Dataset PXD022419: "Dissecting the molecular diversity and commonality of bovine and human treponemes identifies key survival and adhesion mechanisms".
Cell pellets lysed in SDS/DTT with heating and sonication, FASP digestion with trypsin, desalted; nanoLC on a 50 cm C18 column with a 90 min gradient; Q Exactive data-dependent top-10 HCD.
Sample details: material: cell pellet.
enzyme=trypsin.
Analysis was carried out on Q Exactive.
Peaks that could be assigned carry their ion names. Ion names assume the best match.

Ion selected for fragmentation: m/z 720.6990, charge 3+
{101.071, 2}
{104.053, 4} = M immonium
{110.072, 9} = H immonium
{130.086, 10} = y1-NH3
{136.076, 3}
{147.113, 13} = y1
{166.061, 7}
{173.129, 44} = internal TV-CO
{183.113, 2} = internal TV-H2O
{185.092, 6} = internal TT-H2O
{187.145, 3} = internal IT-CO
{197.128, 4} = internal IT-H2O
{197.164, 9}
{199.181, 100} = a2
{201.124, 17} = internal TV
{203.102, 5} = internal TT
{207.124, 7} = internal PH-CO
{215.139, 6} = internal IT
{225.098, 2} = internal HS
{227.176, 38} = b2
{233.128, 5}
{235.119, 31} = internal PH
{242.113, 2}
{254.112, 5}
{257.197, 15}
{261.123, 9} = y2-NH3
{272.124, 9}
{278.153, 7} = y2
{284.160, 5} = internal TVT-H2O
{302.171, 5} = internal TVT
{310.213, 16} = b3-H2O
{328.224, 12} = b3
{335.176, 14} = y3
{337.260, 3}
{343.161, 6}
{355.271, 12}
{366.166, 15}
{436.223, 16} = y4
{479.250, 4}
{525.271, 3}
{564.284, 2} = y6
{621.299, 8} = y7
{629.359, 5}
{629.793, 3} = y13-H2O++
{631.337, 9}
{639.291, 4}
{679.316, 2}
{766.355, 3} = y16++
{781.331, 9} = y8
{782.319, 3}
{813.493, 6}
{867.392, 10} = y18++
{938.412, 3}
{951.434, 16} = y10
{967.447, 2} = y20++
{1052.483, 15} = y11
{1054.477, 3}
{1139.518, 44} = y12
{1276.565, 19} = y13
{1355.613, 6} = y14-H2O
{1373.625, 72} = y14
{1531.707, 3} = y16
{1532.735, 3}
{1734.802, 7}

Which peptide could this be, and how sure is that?
IITVTTSAPHSTGLC(+57.02)GGATGMK (0.99)

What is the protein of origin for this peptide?
exo-alpha-sialidase (FUT82_13880, A0AAE6M7P1, Treponema phagedenis), residues 112 to 133 (not unique: other genes encoding it, 1).

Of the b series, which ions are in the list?
b2 and b3.

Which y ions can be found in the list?
y1, y2, y3, y4, y6, y7, y8, y10, y11, y12, y13, y14, y16, y18 and y20.